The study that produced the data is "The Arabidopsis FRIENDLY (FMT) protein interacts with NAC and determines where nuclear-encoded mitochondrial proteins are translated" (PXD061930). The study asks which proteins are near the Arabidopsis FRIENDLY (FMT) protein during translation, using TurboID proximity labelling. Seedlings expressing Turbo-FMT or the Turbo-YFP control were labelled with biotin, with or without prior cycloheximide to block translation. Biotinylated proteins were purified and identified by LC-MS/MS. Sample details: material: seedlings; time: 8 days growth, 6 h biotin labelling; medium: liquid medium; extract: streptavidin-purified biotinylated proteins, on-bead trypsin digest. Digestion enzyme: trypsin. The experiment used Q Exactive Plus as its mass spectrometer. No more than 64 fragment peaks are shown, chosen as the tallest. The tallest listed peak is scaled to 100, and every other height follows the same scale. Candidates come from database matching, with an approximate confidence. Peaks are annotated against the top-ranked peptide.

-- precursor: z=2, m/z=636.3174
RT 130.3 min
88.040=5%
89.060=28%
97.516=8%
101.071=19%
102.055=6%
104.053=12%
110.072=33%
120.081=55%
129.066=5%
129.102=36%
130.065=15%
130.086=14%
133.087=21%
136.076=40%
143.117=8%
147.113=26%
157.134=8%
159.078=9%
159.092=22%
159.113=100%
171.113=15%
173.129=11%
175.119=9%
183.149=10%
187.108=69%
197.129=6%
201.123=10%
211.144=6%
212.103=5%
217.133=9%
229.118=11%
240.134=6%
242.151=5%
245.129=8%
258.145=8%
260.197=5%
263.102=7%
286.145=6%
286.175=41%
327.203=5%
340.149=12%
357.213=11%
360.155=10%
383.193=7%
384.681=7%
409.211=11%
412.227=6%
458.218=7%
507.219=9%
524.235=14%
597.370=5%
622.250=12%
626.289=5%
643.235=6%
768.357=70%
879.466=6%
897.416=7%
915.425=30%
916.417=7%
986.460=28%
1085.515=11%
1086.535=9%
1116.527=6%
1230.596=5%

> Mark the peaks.
y1 +K = 147.113, y3 +FD = 409.211, y4 +D = 524.235, y6 +PF = 768.357, y6++ = 384.681, y7 +F = 915.425, y7++ = 458.218, y8 +A = 986.460, b2 +SV = 187.108, b3 +V = 286.175, b4 +A = 357.213, y1-H2O = 129.102, y1-NH3 = 130.086, y7-H2O = 897.416, a2 = 159.113, int(VA-CO) = 143.117, int(VA) = 171.113, int(FP-CO) = 217.133, int(FP) = 245.129, int(FD) = 263.102, int(PFD) = 360.155, int(PFDFD) = 622.250, imm. D = 88.040, imm. F = 120.081

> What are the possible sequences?
SVVAFPFDFDK
Confidence: very high, 99%

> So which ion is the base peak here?
The ion at m/z 159.113 is a2, corresponding to the first 2 residues (SV), charge 1+, minus CO.

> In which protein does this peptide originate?
Acetyl-CoA carboxylase 1 (ACC1, Q38970), residues 410 to 420 (shared; other genes: 3).

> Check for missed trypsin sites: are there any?
Count: 0.

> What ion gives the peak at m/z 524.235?
The signal at m/z 524.235 is annotated y4: the last 4 residues (DFDK), charge 1+.